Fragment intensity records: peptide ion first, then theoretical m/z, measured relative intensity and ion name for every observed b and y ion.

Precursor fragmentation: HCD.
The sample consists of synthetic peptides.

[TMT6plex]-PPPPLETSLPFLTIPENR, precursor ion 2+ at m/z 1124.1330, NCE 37
175.1190 (400)(y1) 289.1619 (770)(y2) 327.2230 (870)(b1)
424.2757 (420)(b2) 515.2573 (1000)(y4) 628.3413 (320)(y5)
729.3890 (190)(y6) 731.4653 (220)(b5) 842.4730 (80)(y7)
860.5079 (310)(b6) 912.4987 (470)(y16(2+)) 961.0251 (270)(y17(2+))
961.5556 (270)(b7) 1048.5876 (200)(b8) 1086.5942 (790)(y9)
1161.6716 (500)(b9) 1199.6783 (150)(y10) 1286.7103 (190)(y11)
1387.7579 (330)(y12) 1516.8005 (110)(y13) 1726.9374 (200)(y15)
1823.9902 (280)(y16) 1921.0430 (250)(y17)

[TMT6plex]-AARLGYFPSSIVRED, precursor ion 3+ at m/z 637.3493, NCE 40
134.0448 (94)(y1) 264.6764 (306)(b3(2+)) 301.2073 (882)(b1)
349.7292 (82)(b5(2+)) 372.2444 (177)(b2) 419.1885 (94)(y3)
431.2608 (259)(b6(2+)) 451.7325 (118)(y8(2+)) 504.7950 (329)(b7(2+))
518.2569 (141)(y4) 596.8375 (212)(b9(2+)) 631.3409 (412)(y5)
640.3535 (753)(b10(2+)) 696.8955 (235)(b11(2+)) 718.3730 (259)(y6)
746.4297 (141)(b12(2+)) 805.4050 (577)(y7) 902.4578 (1000)(y8)
1008.5828 (106)(b7) 1049.5262 (129)(y9) 1269.6110 (106)(y11)

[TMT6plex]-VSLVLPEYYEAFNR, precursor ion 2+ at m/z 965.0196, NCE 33
175.1190 (230)(y1) 289.1619 (50)(y2) 329.2386 (830)(b1)
416.2707 (530)(b2) 436.2303 (40)(y3) 507.2674 (360)(y4)
529.3547 (710)(b3) 594.7697 (20)(y9(2+)) 628.4232 (1000)(b4)
636.3100 (30)(y5) 741.5072 (790)(b5) 799.3734 (30)(y6)
962.4366 (120)(y7) 967.6025 (90)(b7) 1091.4792 (20)(y8)
1130.6659 (50)(b8) 1188.5320 (460)(y9) 1293.7292 (20)(b9)
1301.6161 (180)(y10) 1400.6844 (90)(y11) 1422.7719 (20)(b10)
1493.8090 (10)(b11) 1513.7686 (20)(y12) 1600.8005 (60)(y13)

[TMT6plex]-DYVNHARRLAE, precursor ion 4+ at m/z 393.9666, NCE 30
148.0604 (20)(y1) 284.8315 (40)(y7(3+)) 322.8458 (20)(y8(3+))
345.1971 (460)(b1) 355.8686 (10)(y9(3+)) 358.2141 (80)(y6(2+))
426.7436 (240)(y7(2+)) 483.7650 (1000)(y8(2+)) 508.2605 (590)(b2)
533.2993 (130)(y9(2+)) 607.3289 (50)(b3) 721.3718 (20)(b4)

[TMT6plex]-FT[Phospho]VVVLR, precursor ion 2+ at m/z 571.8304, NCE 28
175.1190 (650)(y1) 288.2030 (220)(y2) 377.2386 (160)(b1)
387.2714 (400)(y3) 486.3398 (220)(y4) 558.2526 (330)(b2)
585.4083 (1000)(y5) 657.3210 (60)(b3) 756.3895 (220)(b4)
855.4579 (150)(b5) 968.5419 (100)(b6)

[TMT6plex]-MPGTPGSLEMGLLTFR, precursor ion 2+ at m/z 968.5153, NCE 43
175.1190 (350)(y1) 322.1874 (130)(y2) 361.2107 (1000)(b1)
423.2350 (100)(y3) 458.2635 (50)(b2) 515.2849 (140)(b3)
536.3191 (80)(y4) 616.3326 (290)(b4) 649.4032 (50)(y5)
660.8527 (20)(y12(2+)) 706.4246 (160)(y6) 770.4068 (30)(b6)
837.4651 (310)(y7) 857.4388 (80)(b7) 966.5077 (90)(y8)
970.5229 (40)(b8) 1079.5918 (60)(y9) 1099.5656 (60)(b9)
1166.6238 (60)(y10) 1223.6453 (110)(y11) 1287.6274 (50)(b11)
1320.6980 (290)(y12) 1478.7672 (50)(y14) 1575.8199 (230)(y15)

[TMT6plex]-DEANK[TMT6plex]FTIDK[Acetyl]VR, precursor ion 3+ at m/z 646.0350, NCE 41
175.1190 (760)(y1) 274.1874 (90)(y2) 345.1971 (410)(b1)
444.2929 (1000)(y3) 474.2397 (310)(b2) 508.7925 (230)(b5(2+))
545.2769 (170)(b3) 559.3198 (120)(y4) 582.3267 (170)(b6(2+))
632.8505 (220)(b7(2+)) 639.3926 (40)(y8(2+)) 659.3198 (150)(b4)
672.4039 (110)(y5) 689.3926 (80)(b8(2+)) 696.4141 (30)(y9(2+))
731.9326 (80)(y10(2+)) 746.9060 (460)(b9(2+)) 773.4516 (150)(y6)
796.4539 (80)(y11(2+)) 831.9588 (40)(b10(2+)) 920.5200 (140)(y7)

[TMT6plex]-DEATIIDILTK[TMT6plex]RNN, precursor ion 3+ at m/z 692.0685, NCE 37
345.1971 (250)(b1) 474.2397 (167)(b2) 544.3429 (1000)(y7(2+))
646.3245 (333)(b4) 759.4086 (333)(b5) 987.5196 (583)(b7)

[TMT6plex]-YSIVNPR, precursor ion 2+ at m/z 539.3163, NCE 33
175.1190 (614)(y1) 272.1717 (909)(y2) 386.2146 (114)(y3)
393.2336 (591)(b1) 480.2656 (636)(b2) 485.2831 (205)(y4)
593.3496 (1000)(b3) 598.3671 (136)(y5) 685.3992 (455)(y6)
692.4180 (705)(b4) 806.4610 (614)(b5)

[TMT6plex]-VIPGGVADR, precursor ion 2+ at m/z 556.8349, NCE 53
175.1190 (1000)(y1) 290.1459 (50)(y2) 329.2386 (990)(b1)
361.1830 (30)(y3) 442.3227 (520)(b2) 460.2514 (10)(y4)
517.2729 (30)(y5) 539.3754 (10)(b3) 574.2944 (50)(y6)
596.3969 (80)(b4) 653.4184 (80)(b5) 671.3471 (80)(y7)

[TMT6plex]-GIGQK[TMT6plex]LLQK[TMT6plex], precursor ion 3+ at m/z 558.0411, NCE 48
287.1917 (1000)(b1) 376.2757 (800)(y1) 400.2757 (470)(b2)
457.2972 (390)(b3) 471.8105 (540)(b5(2+)) 504.3343 (560)(y2)
528.3525 (270)(b6(2+)) 544.3838 (50)(y5(2+)) 584.8945 (110)(b7(2+))
585.3558 (470)(b4) 608.4131 (30)(y6(2+)) 617.4184 (440)(y3)
636.9238 (80)(y7(2+)) 730.5024 (290)(y4)

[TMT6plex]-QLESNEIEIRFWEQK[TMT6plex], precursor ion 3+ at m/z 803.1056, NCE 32
358.2288 (200)(b1) 504.3343 (200)(y2) 618.3585 (1000)(y7(2+))
739.4219 (400)(y9(2+)) 904.4807 (200)(y12(2+)) 930.4730 (200)(b6)
969.0020 (200)(y13(2+)) 1025.5439 (600)(y14(2+)) 1172.5996 (400)(b8)

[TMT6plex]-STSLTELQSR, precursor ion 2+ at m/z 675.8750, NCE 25
175.1190 (500)(y1) 262.1510 (100)(y2) 317.2022 (500)(b1)
418.2499 (300)(b2) 503.2936 (1000)(y4) 505.2820 (100)(b3)
618.3660 (300)(b4) 632.3362 (100)(y5) 719.4137 (100)(b5)
733.3839 (200)(y6) 848.4563 (700)(b6) 933.5000 (100)(y8)
961.5403 (200)(b7) 1034.5476 (200)(y9) 1089.5989 (200)(b8)

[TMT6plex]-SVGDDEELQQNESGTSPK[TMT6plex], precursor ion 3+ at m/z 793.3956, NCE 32
237.1679 (30)(y2(2+)) 317.2022 (50)(b1) 376.2757 (170)(y1)
416.2707 (60)(b2) 473.3285 (1000)(y2) 560.3605 (410)(y3)
588.3190 (140)(b4) 661.4082 (190)(y4) 703.3460 (200)(b5)
718.4297 (380)(y5) 805.4617 (500)(y6) 832.3886 (260)(b6)
934.5043 (120)(y7) 961.4312 (730)(b7) 1048.5472 (150)(y8)
1074.5153 (420)(b8) 1176.6058 (60)(y9) 1202.5739 (250)(b9)
1330.6324 (60)(b10)